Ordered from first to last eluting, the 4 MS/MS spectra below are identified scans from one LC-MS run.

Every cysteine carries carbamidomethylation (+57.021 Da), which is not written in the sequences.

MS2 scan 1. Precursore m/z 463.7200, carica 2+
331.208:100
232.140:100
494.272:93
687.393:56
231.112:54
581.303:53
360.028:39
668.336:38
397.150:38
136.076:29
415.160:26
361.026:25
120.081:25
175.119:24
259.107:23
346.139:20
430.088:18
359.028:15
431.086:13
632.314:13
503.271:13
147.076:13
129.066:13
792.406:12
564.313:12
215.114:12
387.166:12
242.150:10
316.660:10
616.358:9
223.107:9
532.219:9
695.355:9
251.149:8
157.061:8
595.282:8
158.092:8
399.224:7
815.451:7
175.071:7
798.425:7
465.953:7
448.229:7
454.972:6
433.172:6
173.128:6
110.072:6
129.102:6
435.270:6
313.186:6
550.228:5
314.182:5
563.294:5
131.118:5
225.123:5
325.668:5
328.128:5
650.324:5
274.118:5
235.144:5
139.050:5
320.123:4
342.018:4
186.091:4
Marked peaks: 175.119 [y1] | 232.140 [y2] | 331.208 [y3] | 494.272 [y4] | 581.303 [y5] | 668.336 [y6] | 259.107 [b2] | 346.139 [b3] | 433.172 [b4] | 158.092 [y1-NH3] | 215.114 [y2-NH3] | 314.182 [y3-NH3] | 563.294 [y5-H2O] | 650.324 [y6-H2O] | 325.668 [y6-H2O(2+)] | 328.128 [b3-H2O] | 415.160 [b4-H2O] | 231.112 [a2] | 147.076 [int. SS-CO] | 157.061 [int. SS-H2O] | 175.071 [int. SS] | 120.081 [imm. F] | 136.076 [imm. Y]
Proposed sequence: [-17.0265]-QFSSYVGR
Assignment confidence: near certain
Backbone bonds with an ion: 6 of 7; Observed mass: 925.425 Da; Stretches of unproven order: Q1-F2
Probably mixed in: HLNTEPMEIFR, charge 3, m/z 462.90; its peaks: 251.149 [b2] | 435.270 [y3] | 564.313 [y4] | 595.282 [b5] | 695.355 [y5] | 792.406 [y6]

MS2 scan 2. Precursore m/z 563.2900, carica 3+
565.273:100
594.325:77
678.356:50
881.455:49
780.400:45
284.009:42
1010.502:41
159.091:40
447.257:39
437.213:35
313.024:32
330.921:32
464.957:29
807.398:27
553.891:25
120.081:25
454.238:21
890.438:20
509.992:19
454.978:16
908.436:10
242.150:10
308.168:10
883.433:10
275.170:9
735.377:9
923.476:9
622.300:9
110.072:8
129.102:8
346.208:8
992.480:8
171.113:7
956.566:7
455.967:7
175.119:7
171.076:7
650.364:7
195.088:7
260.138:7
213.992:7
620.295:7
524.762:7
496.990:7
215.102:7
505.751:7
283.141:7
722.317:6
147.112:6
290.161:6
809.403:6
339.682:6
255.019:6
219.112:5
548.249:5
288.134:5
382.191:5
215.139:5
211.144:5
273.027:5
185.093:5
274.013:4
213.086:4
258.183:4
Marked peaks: 147.112 [y1] | 275.170 [y3] | 346.208 [y4] | 447.257 [y5] | 594.325 [y6] | 780.400 [y7] | 881.455 [y8] | 1010.502 [y9] | 505.751 [y9(2+)] | 195.088 [b2] | 308.168 [b3] | 437.213 [b4] | 219.112 [b4(2+)] | 565.273 [b5] | 283.141 [b5(2+)] | 678.356 [b6] | 339.682 [b6(2+)] | 807.398 [b7] | 908.436 [b8] | 129.102 [y1-H2O] | 382.191 [y7-NH3(2+)] | 992.480 [y9-H2O] | 290.161 [b3-H2O] | 548.249 [b5-NH3] | 890.438 [b8-H2O] | 650.364 [a6] | 171.113 [int. GL] | 242.150 [int. QL] | 260.138 [int. TW-CO] | 288.134 [int. TW] | 110.072 [imm. H] | 120.081 [imm. F] | 159.091 [imm. W]
Proposed sequence: HGLEQLETWFTAGAK
Assignment confidence: very likely
Backbone bonds with an ion: 12 of 14; Observed mass: 1686.848 Da; Stretches of unproven order: H1-G2, G13-A14

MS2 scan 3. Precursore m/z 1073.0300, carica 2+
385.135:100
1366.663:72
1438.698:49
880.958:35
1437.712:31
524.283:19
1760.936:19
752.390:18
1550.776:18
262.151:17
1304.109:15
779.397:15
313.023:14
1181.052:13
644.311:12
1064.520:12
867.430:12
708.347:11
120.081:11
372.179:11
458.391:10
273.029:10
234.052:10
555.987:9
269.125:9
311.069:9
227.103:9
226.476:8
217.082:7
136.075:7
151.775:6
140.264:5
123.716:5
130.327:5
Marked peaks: 262.151 [y2] | 524.283 [y4] | 752.390 [y6] | 867.430 [y7] | 1366.663 [y12] | 1437.712 [y13] | 1550.776 [y14] | 1760.936 [y16] | 880.958 [y16(2+)] | 385.135 [b4] | 708.347 [b7] | 779.397 [b8] | 1064.520 [precursor-NH3(2+)] | 136.075 [imm. Y]
Proposed sequence: PN[+0.9840]GDPLLAGQNTVDEVYVSR
Assignment confidence: very likely
Backbone bonds with an ion: 8 of 19; Observed mass: 2144.045 Da; Stretches of unproven order: P1-D4, P5-L6, G9-V13, E15-V16, Y17-V18, S19-R20

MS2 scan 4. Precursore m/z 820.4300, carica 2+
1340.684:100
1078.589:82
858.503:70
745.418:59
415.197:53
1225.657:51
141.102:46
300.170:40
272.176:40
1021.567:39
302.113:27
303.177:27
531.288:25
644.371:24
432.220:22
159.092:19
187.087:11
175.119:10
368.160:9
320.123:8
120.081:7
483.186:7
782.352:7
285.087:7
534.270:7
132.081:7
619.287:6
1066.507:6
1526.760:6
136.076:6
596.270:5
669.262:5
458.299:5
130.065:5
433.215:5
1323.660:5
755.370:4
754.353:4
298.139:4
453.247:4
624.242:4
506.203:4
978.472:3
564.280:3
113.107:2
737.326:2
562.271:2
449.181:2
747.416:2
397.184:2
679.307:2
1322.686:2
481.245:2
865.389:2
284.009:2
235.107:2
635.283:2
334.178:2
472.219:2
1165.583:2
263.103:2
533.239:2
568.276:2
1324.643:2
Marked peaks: 175.119 [y1] | 303.177 [y2] | 432.220 [y3] | 531.288 [y4] | 644.371 [y5] | 745.418 [y6] | 858.503 [y7] | 1021.567 [y8] | 1078.589 [y9] | 1225.657 [y10] | 1340.684 [y11] | 1526.760 [y12] | 300.170 [b2] | 415.197 [b3] | 562.271 [b4] | 619.287 [b5] | 782.352 [b6] | 1323.660 [y11-NH3] | 755.370 [y12-NH3(2+)] | 397.184 [b3-H2O] | 978.472 [b8-H2O] | 272.176 [a2] | 534.270 [a4] | 754.353 [a6] | 235.107 [int. DF-CO] | 263.103 [int. DF] | 302.113 [int. WD] | 320.123 [int. DFG] | 334.178 [int. GYL] | 368.160 [int. FGY] | 449.181 [int. WDF] | 481.245 [int. FGYL] | 483.186 [int. DFGY] | 506.203 [int. WDFG] | 120.081 [imm. F] | 136.076 [imm. Y] | 159.092 [imm. W]
Proposed sequence: IWDFGYLTLVEQR
Assignment confidence: near certain
Backbone bonds with an ion: 12 of 12; Observed mass: 1638.845 Da; Stretches of unproven order: none

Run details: Sample source (organism): Homo sapiens. Fragment ions were generated by HCD.